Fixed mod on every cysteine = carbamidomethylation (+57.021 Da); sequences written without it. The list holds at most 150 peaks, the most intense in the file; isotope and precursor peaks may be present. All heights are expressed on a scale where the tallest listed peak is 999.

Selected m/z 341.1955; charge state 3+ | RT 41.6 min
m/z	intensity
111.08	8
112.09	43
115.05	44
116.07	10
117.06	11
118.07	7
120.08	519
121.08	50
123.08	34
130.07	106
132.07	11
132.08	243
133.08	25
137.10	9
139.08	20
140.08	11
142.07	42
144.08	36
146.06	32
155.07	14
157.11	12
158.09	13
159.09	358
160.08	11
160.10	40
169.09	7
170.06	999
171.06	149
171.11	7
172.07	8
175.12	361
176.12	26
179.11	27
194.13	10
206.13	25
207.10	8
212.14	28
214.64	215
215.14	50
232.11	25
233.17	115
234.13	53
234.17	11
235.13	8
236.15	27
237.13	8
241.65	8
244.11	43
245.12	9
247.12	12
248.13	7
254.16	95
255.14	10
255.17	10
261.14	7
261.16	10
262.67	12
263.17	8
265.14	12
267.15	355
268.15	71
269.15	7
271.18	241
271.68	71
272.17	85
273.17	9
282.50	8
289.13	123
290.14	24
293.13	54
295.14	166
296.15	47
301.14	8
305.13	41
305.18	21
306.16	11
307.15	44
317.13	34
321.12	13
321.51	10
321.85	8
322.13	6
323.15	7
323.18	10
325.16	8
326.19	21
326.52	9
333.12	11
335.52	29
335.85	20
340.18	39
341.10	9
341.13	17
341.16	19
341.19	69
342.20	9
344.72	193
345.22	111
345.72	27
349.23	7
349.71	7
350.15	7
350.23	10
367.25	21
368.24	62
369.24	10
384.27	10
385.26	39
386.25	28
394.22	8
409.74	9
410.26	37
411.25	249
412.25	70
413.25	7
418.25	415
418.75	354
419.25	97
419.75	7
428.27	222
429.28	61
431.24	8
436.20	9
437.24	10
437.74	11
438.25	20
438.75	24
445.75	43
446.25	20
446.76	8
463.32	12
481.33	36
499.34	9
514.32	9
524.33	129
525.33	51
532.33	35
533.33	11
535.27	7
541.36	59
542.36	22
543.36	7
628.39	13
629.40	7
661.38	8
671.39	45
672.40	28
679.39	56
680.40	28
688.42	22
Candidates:
- WFFLPRR (prob. 0.99)
Precursor mass error: -1.1 ppm
Bond coverage: 5 of 6
Protein: Soluble calcium-activated nucleotidase 1 (CANT1, Q8WVQ1)
Species: Homo sapiens
Order not fixed by the main ion series: P5-R6
Peaks accounted for: 120.08 [imm(F)], 418.25 [y6²⁺], 175.12 [y1], 159.09 [imm(W)], 267.15 [internal FF-CO], 418.75 [y6²⁺ 13C], 411.25 [y3-NH3], 271.18 [y4²⁺], 428.27 [y3], 214.64 [y3²⁺], 344.72 [y5²⁺], 295.14 [internal FF], 524.33 [y4-NH3], 233.17 [internal FL-CO], 345.22 [y5²⁺ 13C], 419.25 [y6²⁺ 13C2], 254.16 [internal PR], 271.68 [y4²⁺ 13C], 268.15 [internal FF-CO 13C], 412.25 [y3-NH3 13C], 429.28 [y3 13C], 541.36 [y4], 525.33 [y4-NH3 13C], 121.08 [imm(F) 13C], 215.14 [y3²⁺ 13C], 296.15 [internal FF 13C], 671.39 [y5-NH3], 112.09 [imm(R-NH3)], 160.10 [imm(W) 13C], 410.26 [y3-H2O], 335.52 [precursor-NH3³⁺], 672.40 [y5-NH3 13C], 345.72 [y5²⁺ 13C2], 176.12 [y1 13C], 206.13 [y3-NH3²⁺], 542.36 [y4 13C], 688.42 [y5], 367.25 [internal LPR], 335.85 [precursor-NH3³⁺ 13C], 158.09 [y1-NH3], 157.11 [y1-H2O], 262.67 [y4-NH3²⁺], 234.17 [internal FL-CO 13C], 306.16 [a2], 261.16 [internal FL], 255.17 [internal PR 13C], 514.32 [internal FLPR], 409.74 [y6-NH3²⁺], 543.36 [y4 13C2], 419.75 [y6²⁺ 13C3]

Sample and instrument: The sample comes from Homo sapiens. Proteolytic enzyme: trypsin. The experiment used HCD for fragmentation.